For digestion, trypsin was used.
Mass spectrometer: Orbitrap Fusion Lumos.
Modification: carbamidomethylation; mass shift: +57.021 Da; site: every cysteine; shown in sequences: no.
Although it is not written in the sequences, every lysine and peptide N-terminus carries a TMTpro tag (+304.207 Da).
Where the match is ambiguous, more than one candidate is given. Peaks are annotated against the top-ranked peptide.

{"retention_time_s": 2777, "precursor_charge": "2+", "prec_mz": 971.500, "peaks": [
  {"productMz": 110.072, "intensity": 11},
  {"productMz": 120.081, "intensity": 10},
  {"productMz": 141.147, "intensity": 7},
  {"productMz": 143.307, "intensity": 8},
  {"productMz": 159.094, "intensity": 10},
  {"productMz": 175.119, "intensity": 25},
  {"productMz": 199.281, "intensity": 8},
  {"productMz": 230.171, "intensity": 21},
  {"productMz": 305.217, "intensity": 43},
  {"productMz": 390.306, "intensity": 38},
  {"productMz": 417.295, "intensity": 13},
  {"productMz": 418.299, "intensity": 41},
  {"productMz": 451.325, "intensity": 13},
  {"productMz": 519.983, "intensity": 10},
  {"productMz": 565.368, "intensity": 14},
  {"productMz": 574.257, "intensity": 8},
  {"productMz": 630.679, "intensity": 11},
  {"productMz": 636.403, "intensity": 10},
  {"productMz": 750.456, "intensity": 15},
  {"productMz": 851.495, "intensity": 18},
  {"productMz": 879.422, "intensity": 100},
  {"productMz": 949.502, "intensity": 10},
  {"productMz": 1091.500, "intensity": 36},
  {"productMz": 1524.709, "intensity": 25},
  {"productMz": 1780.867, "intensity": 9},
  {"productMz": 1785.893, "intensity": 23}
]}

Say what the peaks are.
175.12 [y1+]; 879.42 [y8+]; 1091.50 [y10+]; 1524.71 [y14+]; 418.30 [b1+]; 565.37 [b2+]; 636.40 [b3+]; 750.46 [b4+]; 851.50 [b5+]; 390.31 [a1+]; 120.08 [imm(F)]; 305.22 [tag ion]

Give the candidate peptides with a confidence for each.
  IFANTPDSGCVLGMR [firm, 99%]

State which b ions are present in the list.
b1, b2, b3, b4 and b5.

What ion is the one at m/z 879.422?
m/z 879.422 = y8+; the last 8 residues (SGCVLGMR), charge 1+.

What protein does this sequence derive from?
ATP-dependent 6-phosphofructokinase, muscle type (Pfkm, P47857), residues 700 to 714.

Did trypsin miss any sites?
Zero missed sites.